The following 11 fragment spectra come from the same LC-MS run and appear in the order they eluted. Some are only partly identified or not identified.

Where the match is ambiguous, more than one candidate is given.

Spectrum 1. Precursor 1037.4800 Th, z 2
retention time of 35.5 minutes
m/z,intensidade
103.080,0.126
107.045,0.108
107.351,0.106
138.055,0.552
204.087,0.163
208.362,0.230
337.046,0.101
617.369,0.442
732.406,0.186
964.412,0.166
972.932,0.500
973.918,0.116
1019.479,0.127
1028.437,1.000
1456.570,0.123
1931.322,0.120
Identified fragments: 617.369 -> y5 | 732.406 -> y6 | 1028.437 -> b9 | 1456.570 -> b13
Leading candidate: GRGTFC(cam)SFDTPDDSIRNK selected as M+1 (60%); other (40%)

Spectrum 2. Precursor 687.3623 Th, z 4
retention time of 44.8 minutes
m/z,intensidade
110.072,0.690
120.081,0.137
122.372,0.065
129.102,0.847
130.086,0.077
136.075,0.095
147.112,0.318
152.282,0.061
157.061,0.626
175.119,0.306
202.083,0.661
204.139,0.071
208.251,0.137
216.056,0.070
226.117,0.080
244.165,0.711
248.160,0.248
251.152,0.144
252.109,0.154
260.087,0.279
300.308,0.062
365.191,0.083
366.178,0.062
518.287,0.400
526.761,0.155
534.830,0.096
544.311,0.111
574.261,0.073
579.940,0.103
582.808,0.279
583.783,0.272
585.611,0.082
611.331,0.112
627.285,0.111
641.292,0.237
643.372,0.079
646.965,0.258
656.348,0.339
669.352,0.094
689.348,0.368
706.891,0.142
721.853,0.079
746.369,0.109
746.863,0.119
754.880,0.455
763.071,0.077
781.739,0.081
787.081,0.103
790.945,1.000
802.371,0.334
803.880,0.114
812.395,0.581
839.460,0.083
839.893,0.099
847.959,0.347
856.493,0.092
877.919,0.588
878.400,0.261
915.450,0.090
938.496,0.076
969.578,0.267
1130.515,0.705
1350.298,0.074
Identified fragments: 110.072 -> imm H | 129.102 -> y1-18 | 130.086 -> y1-17 | 147.112 -> y1 | 248.160 -> y2 | 260.087 -> b2 | 365.191 -> int IHN | 366.178 -> int DIH | 526.761 -> b8^2 | 534.830 -> y10^2 | 544.311 -> y5 | 574.261 -> b4 | 583.783 -> b9^2 | 611.331 -> y17^3 | 643.372 -> y6 | 706.891 -> y13^2 | 787.081 -> y21^3 | 790.945 -> y15^2 | 802.371 -> b6 | 839.460 -> y8-17 | 839.893 -> b14^2 | 847.959 -> y16^2 | 856.493 -> y8 | 915.450 -> b7 | 969.578 -> y9
Leading candidate: SD(cam)KWIDIHNPATNEVIGRVPQATK (50%); (cam)-SDKWIDIHNPATNEVIGRVPQATK (20%); other (30%)
These differ only in where the modification sits.

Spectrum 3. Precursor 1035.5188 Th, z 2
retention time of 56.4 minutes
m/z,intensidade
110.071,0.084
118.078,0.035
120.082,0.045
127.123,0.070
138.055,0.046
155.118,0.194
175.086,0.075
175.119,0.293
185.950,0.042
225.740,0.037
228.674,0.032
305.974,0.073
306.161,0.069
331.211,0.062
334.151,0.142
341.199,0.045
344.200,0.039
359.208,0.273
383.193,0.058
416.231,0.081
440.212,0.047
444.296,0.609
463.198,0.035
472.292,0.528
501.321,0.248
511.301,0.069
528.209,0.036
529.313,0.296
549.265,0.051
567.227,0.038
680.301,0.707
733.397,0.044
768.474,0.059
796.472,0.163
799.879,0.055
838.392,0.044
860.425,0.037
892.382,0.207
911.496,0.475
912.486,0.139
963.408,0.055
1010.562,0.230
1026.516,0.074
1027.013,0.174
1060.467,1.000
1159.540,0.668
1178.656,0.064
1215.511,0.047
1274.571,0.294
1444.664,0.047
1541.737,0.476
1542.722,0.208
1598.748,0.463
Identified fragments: 120.082 -> imm F | 127.123 -> a1 | 155.118 -> b1 | 175.119 -> y1 | 331.211 -> a3 | 341.199 -> b3-18 | 359.208 -> b3 | 383.193 -> int PGID | 444.296 -> a4 | 472.292 -> b4 | 501.321 -> a5 | 511.301 -> b5-18 | 529.313 -> b5 | 549.265 -> y5 | 680.301 -> y6 | 768.474 -> a8 | 796.472 -> b8 | 799.879 -> y16^2 | 892.382 -> y8 | 911.496 -> b9 | 963.408 -> y9 | 1010.562 -> b10 | 1026.516 -> parent-18^2 | 1027.013 -> parent-17^2 | 1060.467 -> y10 | 1159.540 -> y11 | 1178.656 -> b12 | 1274.571 -> y12 | 1444.664 -> y14 | 1541.737 -> y15 | 1598.748 -> y16
Leading candidate: (+26)-KGFIGPGIDVPAPDMSTGER (90%)
Modified residues: an acetaldehyde adduct on the N-terminus

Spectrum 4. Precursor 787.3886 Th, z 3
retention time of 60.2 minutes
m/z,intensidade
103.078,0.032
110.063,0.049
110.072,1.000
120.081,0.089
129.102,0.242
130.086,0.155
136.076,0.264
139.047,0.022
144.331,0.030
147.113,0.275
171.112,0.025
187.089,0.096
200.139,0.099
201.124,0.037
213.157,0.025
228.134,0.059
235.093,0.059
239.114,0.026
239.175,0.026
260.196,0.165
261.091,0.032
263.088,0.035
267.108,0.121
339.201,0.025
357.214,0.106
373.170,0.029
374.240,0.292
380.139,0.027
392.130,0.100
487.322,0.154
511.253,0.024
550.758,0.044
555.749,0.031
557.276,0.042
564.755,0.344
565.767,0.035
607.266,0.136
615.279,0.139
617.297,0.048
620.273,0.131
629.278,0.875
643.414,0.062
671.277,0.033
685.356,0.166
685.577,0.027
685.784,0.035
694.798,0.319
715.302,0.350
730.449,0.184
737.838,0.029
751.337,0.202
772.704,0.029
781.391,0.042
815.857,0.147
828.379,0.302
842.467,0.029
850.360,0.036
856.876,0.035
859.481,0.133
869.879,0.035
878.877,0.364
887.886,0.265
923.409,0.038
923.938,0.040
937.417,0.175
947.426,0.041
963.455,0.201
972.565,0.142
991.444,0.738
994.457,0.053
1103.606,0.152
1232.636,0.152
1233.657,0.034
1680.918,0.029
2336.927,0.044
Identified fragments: 110.072 -> imm H | 129.102 -> y1-18 | 130.086 -> y1-17 | 136.076 -> imm Y | 147.113 -> y1 | 200.139 -> int IN-28 | 213.157 -> int VI | 228.134 -> int IN | 239.114 -> int HE-28 | 260.196 -> y2 | 261.091 -> int EM | 267.108 -> int HE | 357.214 -> y3-17 | 373.170 -> int ESGV | 374.240 -> y3 | 487.322 -> y4 | 555.749 -> b9-18^2 | 564.755 -> b9^2 | 620.273 -> b10-18^2 | 629.278 -> b10^2 | 643.414 -> y6 | 685.356 -> y12^2 | 685.784 -> b11-18^2 | 694.798 -> b11^2 | 715.302 -> b6 | 730.449 -> y7 | 751.337 -> b12^2 | 781.391 -> parent-18^3 | 815.857 -> b13^2 | 828.379 -> b7 | 842.467 -> y8-17 | 850.360 -> b14-18^2 | 859.481 -> y8 | 878.877 -> b15-18^2 | 887.886 -> b15^2 | 937.417 -> b16^2 | 963.455 -> a8 | 972.565 -> y9 | 991.444 -> b8 | 1103.606 -> y10 | 1232.636 -> y11
Leading candidate: (ac)-TREGNDLYHEMIESGVINLK (65%); other (35%)

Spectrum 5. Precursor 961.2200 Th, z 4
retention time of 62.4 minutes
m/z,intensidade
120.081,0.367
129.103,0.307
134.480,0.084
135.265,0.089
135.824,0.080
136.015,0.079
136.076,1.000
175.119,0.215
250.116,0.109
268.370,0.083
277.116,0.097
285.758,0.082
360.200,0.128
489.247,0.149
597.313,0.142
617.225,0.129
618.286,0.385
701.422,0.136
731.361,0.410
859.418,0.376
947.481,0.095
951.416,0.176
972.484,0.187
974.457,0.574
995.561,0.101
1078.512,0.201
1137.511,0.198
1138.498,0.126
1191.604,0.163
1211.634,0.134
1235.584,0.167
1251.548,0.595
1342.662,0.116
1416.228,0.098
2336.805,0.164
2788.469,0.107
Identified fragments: 120.081 -> imm F | 136.076 -> imm Y | 175.119 -> y1 | 277.116 -> int FE | 360.200 -> y3 | 489.247 -> y4 | 597.313 -> b11-18^2 | 618.286 -> y5 | 701.422 -> b7 | 731.361 -> y6 | 859.418 -> y7 | 972.484 -> b17^2 | 974.457 -> y8 | 995.561 -> b9 | 1137.511 -> y9 | 1211.634 -> b11 | 1251.548 -> y10 | 1342.662 -> b12
Leading candidate: KISATSIFFESMPYKVNPDTGYINYDQLEENAR selected as M+1 (80%); KISATSIFFESMPYKVN(deam)PDTGYINYDQLEENAR (10%)
The 1 Da shift has two readings: isotope or deamidation.

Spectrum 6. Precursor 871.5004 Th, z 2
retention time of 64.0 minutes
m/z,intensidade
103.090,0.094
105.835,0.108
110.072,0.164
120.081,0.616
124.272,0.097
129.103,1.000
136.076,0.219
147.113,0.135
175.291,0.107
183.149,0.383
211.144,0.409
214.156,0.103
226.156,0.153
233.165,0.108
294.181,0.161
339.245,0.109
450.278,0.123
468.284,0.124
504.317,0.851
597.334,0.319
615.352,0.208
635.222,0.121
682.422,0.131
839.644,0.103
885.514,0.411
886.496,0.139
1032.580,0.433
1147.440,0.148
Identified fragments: 120.081 -> imm F | 129.103 -> y1-18 | 147.113 -> y1 | 183.149 -> a2 | 211.144 -> b2 | 294.181 -> y2 | 339.245 -> b3 | 450.278 -> b4-18 | 468.284 -> b4 | 504.317 -> y4 | 597.334 -> b5 | 615.352 -> y5-17 | 885.514 -> y8 | 1032.580 -> y9
Leading candidate: (+26)-IAKEEIFGPVQPLFK (80%); other (20%)

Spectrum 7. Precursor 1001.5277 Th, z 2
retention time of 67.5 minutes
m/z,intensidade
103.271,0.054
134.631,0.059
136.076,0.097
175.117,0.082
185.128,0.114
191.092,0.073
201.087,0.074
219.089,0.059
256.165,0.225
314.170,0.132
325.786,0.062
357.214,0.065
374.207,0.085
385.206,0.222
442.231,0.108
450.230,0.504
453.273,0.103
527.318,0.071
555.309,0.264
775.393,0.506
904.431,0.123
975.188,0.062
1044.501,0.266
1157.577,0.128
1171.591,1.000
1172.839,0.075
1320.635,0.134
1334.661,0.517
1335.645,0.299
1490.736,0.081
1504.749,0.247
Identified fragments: nothing assigned
Leading candidate: unidentified

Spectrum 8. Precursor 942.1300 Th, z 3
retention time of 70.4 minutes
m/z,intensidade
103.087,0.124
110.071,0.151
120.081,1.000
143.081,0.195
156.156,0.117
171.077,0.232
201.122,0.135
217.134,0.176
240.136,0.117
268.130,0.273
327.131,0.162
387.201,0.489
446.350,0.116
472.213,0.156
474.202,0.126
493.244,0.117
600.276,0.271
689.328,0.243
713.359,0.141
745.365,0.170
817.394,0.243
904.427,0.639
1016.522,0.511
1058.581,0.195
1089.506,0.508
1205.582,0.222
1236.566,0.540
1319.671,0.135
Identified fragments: 120.081 -> imm F | 143.081 -> a2 | 171.077 -> b2 | 201.122 -> y2-17 | 240.136 -> a3 | 268.130 -> b3 | 327.131 -> int PDN | 387.201 -> y3-17 | 472.213 -> b5 | 600.276 -> b6 | 689.328 -> y6 | 713.359 -> b7 | 745.365 -> b13^2 | 817.394 -> y8 | 904.427 -> y9 | 1016.522 -> b9 | 1089.506 -> y11 | 1205.582 -> y22^2 | 1236.566 -> y12
Leading candidate: (+26)-SGPFGQIFRPDNFVFGQSGAGNNWAK (90%)
Modified residues: an acetaldehyde adduct on the N-terminus

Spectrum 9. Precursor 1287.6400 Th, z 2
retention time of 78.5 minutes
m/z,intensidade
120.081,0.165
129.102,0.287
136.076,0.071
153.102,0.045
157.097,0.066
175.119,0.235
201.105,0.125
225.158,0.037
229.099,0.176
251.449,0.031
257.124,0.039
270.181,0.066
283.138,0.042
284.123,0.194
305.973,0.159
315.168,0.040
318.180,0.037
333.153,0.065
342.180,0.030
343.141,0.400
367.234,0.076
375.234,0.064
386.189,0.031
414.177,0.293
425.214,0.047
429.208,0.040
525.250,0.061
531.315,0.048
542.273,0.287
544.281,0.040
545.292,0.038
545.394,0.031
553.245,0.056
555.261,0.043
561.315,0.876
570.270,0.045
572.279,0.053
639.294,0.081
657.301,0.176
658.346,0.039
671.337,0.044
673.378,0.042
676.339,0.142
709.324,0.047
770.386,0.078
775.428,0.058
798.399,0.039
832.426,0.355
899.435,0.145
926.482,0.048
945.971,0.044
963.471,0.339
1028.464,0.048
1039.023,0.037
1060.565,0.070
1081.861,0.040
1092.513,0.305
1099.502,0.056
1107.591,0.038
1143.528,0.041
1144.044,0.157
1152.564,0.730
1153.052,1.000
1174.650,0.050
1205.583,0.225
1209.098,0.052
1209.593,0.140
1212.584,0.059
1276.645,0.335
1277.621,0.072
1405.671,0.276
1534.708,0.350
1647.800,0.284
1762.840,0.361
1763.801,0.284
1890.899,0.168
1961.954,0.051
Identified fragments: 129.102 -> a2 | 157.097 -> b2 | 175.119 -> y1 | 201.105 -> int PM-28 | 229.099 -> int PM | 270.181 -> b3 | 315.168 -> int AKD | 343.141 -> int PMN | 367.234 -> b4 | 375.234 -> y3 | 414.177 -> int PMNA | 429.208 -> int NAKD | 542.273 -> int PMNAK | 544.281 -> y4-17 | 561.315 -> y4 | 657.301 -> int PMNAKD | 676.339 -> y5 | 832.426 -> y7 | 926.482 -> b9 | 945.971 -> y16^2 | 963.471 -> y8 | 1092.513 -> y9 | 1143.528 -> b21^2 | 1144.044 -> y20-17^2 | 1152.564 -> y20^2 | 1205.583 -> y10 | 1209.098 -> y21^2 | 1209.593 -> y21^2 13C | 1276.645 -> y11 | 1405.671 -> y12 | 1534.708 -> y13 | 1647.800 -> y14 | 1762.840 -> y15 | 1890.899 -> y16 | 1961.954 -> y17
Leading candidate: GVIPMNAKDLEEALEMGVDWSLR selected as M+1 (98%)
Modified residues: none

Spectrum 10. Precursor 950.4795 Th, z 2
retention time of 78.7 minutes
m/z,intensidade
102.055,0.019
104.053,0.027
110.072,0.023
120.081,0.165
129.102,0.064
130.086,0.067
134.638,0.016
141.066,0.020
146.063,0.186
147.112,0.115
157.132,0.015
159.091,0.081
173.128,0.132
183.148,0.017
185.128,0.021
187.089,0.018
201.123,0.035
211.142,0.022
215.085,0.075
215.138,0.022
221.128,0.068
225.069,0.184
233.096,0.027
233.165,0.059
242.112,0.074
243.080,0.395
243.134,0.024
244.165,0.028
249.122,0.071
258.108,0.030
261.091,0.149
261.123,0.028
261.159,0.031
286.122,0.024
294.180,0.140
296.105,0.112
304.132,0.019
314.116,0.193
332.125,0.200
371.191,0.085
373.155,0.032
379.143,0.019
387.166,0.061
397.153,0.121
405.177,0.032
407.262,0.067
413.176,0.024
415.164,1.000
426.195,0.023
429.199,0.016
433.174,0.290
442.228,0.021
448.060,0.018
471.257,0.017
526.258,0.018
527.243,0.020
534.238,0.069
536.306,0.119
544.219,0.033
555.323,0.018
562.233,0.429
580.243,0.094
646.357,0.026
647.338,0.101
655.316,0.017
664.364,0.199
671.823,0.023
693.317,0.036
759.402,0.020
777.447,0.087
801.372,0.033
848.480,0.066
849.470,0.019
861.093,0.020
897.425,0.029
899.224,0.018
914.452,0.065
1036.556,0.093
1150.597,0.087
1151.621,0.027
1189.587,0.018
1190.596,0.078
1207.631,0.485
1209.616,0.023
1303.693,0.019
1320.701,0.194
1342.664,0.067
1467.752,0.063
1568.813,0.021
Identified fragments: 102.055 -> imm E | 104.053 -> imm M | 120.081 -> imm F | 129.102 -> y1-18 | 130.086 -> y1-17 | 146.063 -> a1 | 147.112 -> y1 | 157.132 -> int AI-28 | 185.128 -> int AI | 215.138 -> int EL-28 | 221.128 -> int TF-28 | 233.096 -> a2 | 233.165 -> int FI-28 | 243.080 -> b2-18 | 243.134 -> int EL | 249.122 -> int TF | 258.108 -> int QE | 261.091 -> b2 | 261.159 -> int FI | 294.180 -> y2 | 304.132 -> a3 | 314.116 -> b3-18 | 332.125 -> b3 | 371.191 -> int IQE | 405.177 -> a4 | 407.262 -> y3 | 415.164 -> b4-18 | 433.174 -> b4 | 442.228 -> int AIQE | 536.306 -> y4 | 562.233 -> b5-18 | 580.243 -> b5 | 646.357 -> y5-18 | 647.338 -> y5-17 | 664.364 -> y5 | 693.317 -> b6 | 777.447 -> y6 | 848.480 -> y7 | 1036.556 -> y9 | 1150.597 -> y10 | 1190.596 -> y11-17 | 1207.631 -> y11 | 1303.693 -> y12-17 | 1320.701 -> y12 | 1568.813 -> y14
Leading candidate: (+26)-M(ox)SATFIGNSTAIQELFK (90%)
Modified residues: an acetaldehyde adduct on the N-terminus and oxidation on M1

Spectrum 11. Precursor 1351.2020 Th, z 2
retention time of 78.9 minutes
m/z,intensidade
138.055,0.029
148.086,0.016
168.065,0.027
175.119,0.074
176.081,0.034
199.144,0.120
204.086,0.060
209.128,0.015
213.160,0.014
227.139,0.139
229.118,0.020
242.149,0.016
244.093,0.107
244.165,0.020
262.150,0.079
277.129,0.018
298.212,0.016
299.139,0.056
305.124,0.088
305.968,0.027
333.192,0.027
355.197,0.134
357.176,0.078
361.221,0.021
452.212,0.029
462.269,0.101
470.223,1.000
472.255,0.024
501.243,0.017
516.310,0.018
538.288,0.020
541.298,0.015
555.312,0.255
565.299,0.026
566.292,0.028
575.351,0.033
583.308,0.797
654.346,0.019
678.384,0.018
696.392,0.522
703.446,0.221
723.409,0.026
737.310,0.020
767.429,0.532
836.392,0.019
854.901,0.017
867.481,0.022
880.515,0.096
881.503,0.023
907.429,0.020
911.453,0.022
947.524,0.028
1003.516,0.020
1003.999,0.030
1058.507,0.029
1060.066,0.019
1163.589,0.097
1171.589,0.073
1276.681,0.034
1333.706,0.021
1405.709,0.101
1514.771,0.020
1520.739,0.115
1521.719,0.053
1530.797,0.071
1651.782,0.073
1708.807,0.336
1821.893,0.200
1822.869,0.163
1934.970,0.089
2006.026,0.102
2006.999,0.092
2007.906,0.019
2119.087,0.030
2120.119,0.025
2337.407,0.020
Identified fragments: 175.119 -> y1 | 199.144 -> a2 | 209.128 -> b2-18 | 227.139 -> b2 | 229.118 -> int DI | 242.149 -> int LQ | 244.093 -> int QD | 262.150 -> y2 | 298.212 -> int IIA | 355.197 -> b3 | 357.176 -> int LQD | 361.221 -> y3 | 452.212 -> b4-18 | 462.269 -> y4 | 470.223 -> b4 | 555.312 -> a5 | 565.299 -> b5-18 | 575.351 -> y5 | 583.308 -> b5 | 678.384 -> b6-18 | 696.392 -> b6 | 703.446 -> y6 | 767.429 -> b7 | 854.901 -> y15^2 | 880.515 -> b8 | 911.453 -> y16^2 | 947.524 -> y8 | 1003.516 -> y18^2 | 1060.066 -> y19^2 | 1163.589 -> y10 | 1276.681 -> y11 | 1405.709 -> y12 | 1520.739 -> y13 | 1651.782 -> y14 | 1708.807 -> y15 | 1821.893 -> y16 | 1934.970 -> y17 | 2006.026 -> y18 | 2119.087 -> y19
Leading candidate: (+26)-SLQDIIAILGMDELSEEDKLTVSR (90%)
Modified residues: an acetaldehyde adduct on the N-terminus

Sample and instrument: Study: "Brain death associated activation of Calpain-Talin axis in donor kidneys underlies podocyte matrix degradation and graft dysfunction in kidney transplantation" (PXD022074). Origin (species): Homo sapiens. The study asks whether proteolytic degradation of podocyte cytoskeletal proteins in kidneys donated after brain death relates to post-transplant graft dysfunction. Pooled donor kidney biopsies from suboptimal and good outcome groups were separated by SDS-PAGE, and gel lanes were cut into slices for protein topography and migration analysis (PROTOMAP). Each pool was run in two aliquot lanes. Sample details: run type: fraction series; material: kidney cortex biopsy, pooled; fraction: gel slice 13. The peptides result from digestion with trypsin. Mass spectrometer used: Q Exactive HF.